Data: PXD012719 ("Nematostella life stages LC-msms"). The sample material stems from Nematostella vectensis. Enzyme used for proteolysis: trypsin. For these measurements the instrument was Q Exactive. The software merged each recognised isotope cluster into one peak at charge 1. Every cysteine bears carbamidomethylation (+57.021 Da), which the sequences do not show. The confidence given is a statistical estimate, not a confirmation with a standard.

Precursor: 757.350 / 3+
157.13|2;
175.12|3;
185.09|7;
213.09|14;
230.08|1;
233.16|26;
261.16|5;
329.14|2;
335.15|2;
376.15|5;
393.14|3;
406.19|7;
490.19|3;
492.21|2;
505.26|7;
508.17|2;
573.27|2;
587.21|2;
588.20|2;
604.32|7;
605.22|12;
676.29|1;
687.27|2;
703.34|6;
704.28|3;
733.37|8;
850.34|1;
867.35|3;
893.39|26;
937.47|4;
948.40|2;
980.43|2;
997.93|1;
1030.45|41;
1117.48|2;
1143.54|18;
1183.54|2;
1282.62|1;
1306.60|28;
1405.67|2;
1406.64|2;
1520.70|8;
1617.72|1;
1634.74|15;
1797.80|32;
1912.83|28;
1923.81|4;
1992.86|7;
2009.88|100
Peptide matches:
- FLPDYNDVYLHCEVVACR [almost certain, 99%]
Elemental formula: C101H148N26O30S2
Calculated mass: 2269.0296 Da
Bond coverage: 16 of 17
Observed mass: 2269.028 Da
Peak assignments: 175.12 [y1]; 185.09 [int. PD-CO]; 213.09 [int. PD]; 230.08 [int. ND]; 233.16 [a2]; 261.16 [b2]; 329.14 [int. NDV]; 335.15 [y2]; 376.15 [int. PDY]; 393.14 [int. DYN]; 406.19 [y3]; 490.19 [int. PDYN]; 492.21 [int. YNDV]; 505.26 [y4]; 508.17 [int. DYND]; 604.32 [y5]; 605.22 [int. PDYND]; 703.34 [y11++]; 733.37 [y6]; 893.39 [y7]; 948.40 [y15-NH3++]; 1030.45 [y8]; 1143.54 [y9]; 1306.60 [y10]; 1405.67 [y11]; 1520.70 [y12]; 1617.72 [y13-NH3]; 1634.74 [y13]; 1797.80 [y14]; 1912.83 [y15]; 1992.86 [y16-NH3]; 2009.88 [y16]